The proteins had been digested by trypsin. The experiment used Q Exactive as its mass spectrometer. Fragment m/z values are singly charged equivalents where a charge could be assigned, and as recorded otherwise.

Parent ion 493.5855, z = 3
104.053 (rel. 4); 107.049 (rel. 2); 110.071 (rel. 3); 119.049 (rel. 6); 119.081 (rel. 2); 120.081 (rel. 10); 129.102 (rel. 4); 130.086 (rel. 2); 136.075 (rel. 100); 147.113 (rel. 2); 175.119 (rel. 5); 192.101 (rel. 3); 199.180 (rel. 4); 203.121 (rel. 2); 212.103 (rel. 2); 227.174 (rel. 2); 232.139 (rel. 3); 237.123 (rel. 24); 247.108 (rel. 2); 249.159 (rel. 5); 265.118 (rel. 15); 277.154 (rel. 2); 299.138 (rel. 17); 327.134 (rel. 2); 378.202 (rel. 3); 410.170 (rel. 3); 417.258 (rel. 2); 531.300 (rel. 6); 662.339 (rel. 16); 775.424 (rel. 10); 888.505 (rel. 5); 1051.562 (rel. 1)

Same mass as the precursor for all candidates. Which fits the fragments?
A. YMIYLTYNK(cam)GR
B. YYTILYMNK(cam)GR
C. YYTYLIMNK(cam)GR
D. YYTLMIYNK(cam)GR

Answer: C
b and y ions matched in the spectrum: 4 for A, 7 for B, 9 for C and 6 for D.

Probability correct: 90%
What each peak is:
| m/z | ion |
|---|---|
| 175.119 | y1 |
| 232.139 | y2 |
| 417.258 | y3 |
| 531.300 | y4 |
| 662.339 | y5 |
| 775.424 | y6 |
| 888.505 | y7 |
| 1051.562 | y8 |
| 327.134 | b2 |
| 410.170 | b3-H2O |
| 299.138 | a2 |
| 199.180 | internal LI-CO |
| 227.174 | internal LI |
| 237.123 | internal YT-CO |
| 247.108 | internal YT-H2O |
| 249.159 | internal YL-CO |
| 265.118 | internal YT |
| 277.154 | internal YL |
| 378.202 | internal TYL |
| 104.053 | immonium M |
| 136.075 | immonium Y |